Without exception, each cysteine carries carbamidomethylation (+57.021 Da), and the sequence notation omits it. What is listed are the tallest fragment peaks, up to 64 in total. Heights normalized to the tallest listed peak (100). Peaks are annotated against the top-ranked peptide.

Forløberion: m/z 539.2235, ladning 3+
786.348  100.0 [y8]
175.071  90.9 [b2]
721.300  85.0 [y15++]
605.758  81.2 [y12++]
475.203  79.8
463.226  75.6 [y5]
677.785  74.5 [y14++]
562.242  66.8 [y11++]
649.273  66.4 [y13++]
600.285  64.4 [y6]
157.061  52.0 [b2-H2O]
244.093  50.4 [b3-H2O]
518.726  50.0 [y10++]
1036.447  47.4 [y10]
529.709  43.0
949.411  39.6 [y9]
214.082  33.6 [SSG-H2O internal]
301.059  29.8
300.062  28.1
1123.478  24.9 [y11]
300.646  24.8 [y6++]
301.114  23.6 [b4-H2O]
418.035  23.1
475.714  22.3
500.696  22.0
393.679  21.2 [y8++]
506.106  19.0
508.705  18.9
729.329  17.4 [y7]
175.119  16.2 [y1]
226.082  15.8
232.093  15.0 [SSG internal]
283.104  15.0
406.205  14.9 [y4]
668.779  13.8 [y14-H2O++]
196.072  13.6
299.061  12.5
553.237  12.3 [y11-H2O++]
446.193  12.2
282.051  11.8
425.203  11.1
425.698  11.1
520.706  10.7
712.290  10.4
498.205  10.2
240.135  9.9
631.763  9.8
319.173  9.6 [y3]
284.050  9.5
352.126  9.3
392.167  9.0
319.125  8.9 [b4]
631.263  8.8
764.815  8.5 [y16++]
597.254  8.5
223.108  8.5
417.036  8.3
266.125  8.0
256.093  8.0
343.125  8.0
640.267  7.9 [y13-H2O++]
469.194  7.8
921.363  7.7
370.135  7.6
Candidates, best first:
1. SSSGSSSSYGQ[+0.9840]HGSGSR | 99%
Modified residues: deamidation on Q11 | Elemental formula: C61H94N22O30 | Explained intensity: 69% | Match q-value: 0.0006 | From protein: Hornerin (HRNR, Q86YZ3) | Protein's organism: Homo sapiens | Measured neutral mass: 1614.649 Da

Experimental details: Derived from Homo sapiens. The digest was prepared with trypsin. MS/MS acquired on Orbitrap Exploris 480. Note that fragments of known charge are reported as if singly charged.